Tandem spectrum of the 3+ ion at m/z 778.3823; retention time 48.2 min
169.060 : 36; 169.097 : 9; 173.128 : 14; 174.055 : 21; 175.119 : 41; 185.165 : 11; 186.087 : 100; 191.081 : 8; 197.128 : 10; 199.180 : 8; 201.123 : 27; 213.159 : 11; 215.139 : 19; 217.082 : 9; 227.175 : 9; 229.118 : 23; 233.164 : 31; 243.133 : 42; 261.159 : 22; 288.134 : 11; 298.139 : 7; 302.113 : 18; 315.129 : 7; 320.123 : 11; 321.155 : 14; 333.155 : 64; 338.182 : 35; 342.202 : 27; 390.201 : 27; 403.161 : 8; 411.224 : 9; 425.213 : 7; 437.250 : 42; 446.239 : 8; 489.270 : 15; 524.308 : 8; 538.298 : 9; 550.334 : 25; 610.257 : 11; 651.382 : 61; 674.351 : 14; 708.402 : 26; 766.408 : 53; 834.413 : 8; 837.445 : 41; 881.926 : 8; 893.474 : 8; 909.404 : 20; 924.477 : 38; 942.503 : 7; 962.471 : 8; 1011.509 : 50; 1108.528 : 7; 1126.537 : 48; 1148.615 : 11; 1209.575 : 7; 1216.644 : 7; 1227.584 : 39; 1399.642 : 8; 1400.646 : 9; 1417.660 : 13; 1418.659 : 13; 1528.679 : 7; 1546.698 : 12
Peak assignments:
169.060  b2-NH3
175.119  y1
185.165  VI-CO internal
186.087  b2
197.128  TI-H2O internal
201.123  EV-CO internal
213.159  VI internal
215.139  TI internal
217.082  TD internal
229.118  EV internal
233.164  FI-CO internal
243.133  IE internal
261.159  FI internal
302.113  EW[Trp->Kynurenin]-H2O internal
320.123  EW[Trp->Kynurenin] internal
321.155  y2-NH3
333.155  b3
338.182  y2
342.202  IEV internal
390.201  FIE internal
437.250  y3
446.239  b4
489.270  FIEV internal
550.334  y4
651.382  y5
674.351  b6
766.408  y6
837.445  y7
924.477  y8
1011.509  y9
1108.528  y10-H2O
1126.537  y10
1209.575  y11-H2O
1227.584  y11
1399.642  y12-H2O
1400.646  y12-H2O isotope
1417.660  y12
1418.659  y12 isotope
1528.679  y13-H2O
1546.698  y13
Hits: {"GQFIEVIEW[Trp->Kynurenin]TDSSADTIVYR": 0.90}
Precursor error: +1.2 ppm | Explained intensity: 81% | Cleavages seen: 17 of 19 | Protein match: Membrane protease subunit, stomatin/prohibitin family, contains C-terminal Zn-ribbon domain (Cthe_1756, A3DG98) | Position in protein: 9-28 | Species: Acetivibrio thermocellus

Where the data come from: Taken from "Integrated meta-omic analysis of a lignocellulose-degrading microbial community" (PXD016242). Sample conditions: organism: SEM1b microbial consortium (Ruminiclostridium thermocellum, Coprothermobacter proteolyticus, Methanothermobacter thermautotrophicus and others); material: cells from culture; medium: spruce cellulose medium; time: 18 h. Enzymatic digestion was performed using trypsin. Run on Q Exactive, fragmented with HCD.